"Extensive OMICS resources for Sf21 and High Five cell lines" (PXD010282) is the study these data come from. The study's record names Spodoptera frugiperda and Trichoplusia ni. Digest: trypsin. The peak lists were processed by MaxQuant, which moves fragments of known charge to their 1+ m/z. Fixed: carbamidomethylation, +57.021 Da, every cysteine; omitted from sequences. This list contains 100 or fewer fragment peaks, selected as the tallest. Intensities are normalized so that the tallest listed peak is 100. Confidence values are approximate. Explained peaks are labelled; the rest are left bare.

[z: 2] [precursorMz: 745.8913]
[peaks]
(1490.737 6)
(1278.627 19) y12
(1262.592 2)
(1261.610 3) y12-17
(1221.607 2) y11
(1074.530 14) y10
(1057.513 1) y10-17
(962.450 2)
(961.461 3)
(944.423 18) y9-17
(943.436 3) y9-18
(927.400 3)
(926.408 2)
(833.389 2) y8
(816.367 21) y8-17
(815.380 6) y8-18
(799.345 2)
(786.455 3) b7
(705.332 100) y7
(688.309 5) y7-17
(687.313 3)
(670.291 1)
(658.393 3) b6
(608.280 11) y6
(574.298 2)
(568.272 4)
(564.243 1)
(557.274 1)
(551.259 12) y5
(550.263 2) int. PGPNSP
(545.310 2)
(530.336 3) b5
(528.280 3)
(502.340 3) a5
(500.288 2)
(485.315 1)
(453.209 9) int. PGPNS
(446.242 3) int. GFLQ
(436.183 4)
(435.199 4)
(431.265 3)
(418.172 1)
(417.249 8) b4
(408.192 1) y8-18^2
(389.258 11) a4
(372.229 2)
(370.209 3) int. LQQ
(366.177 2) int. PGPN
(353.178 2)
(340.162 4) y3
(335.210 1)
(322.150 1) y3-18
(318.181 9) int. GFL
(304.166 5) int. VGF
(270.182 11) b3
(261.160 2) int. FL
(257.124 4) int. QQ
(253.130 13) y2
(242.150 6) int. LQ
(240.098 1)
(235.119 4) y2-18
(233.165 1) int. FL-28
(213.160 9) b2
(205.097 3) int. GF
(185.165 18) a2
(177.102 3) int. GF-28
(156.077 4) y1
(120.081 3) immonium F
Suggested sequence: LVGFLQQPGPNSPH
Confidence: firm
Lower-ranked matches: none close
Error: +0.2 ppm